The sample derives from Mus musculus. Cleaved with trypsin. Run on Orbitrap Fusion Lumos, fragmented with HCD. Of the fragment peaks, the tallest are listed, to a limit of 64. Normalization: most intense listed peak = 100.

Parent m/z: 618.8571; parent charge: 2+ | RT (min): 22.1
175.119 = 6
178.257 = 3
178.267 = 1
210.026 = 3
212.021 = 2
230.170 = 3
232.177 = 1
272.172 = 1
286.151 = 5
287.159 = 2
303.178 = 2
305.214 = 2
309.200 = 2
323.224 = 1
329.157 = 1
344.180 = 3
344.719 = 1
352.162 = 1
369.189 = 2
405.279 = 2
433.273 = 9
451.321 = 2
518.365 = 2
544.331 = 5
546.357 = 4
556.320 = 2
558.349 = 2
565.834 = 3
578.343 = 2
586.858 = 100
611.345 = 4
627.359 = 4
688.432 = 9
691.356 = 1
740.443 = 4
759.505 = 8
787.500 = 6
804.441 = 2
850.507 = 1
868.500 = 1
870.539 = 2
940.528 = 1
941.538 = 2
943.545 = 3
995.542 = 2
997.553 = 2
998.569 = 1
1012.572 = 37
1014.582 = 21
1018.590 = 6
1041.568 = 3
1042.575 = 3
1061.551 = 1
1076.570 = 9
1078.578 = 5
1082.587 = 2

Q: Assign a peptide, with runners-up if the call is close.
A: (tmtpro)-QIAAVM(ox)QR
Confidence in the match: 0.99

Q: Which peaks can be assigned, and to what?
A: 175.119: y1, 286.151: y2-NH3, 303.178: y2, 305.214: whole tag, 405.279: a1, 433.273: b1, 518.365: a2, 546.357: b2, 556.320: y5-CH4SO, 586.858: prec-CH4SO^2, 627.359: y6-CH4SO, 688.432: b4, 691.356: y6, 740.443: y7-CH4SO, 759.505: a5, 787.500: b5, 804.441: y7, 870.539: b6-CH4SO

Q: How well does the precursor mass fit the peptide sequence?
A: +1.3 ppm, based on a calculated m/z of 618.8563.

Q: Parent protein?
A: Aspartate aminotransferase, cytoplasmic (Got1, P05201), residues 208 to 215.

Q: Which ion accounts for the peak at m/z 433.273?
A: You are looking at b1 at m/z 433.273, which corresponds to the first residue (Q), charge 1+.

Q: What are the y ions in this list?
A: y1, y2, y6 and y7.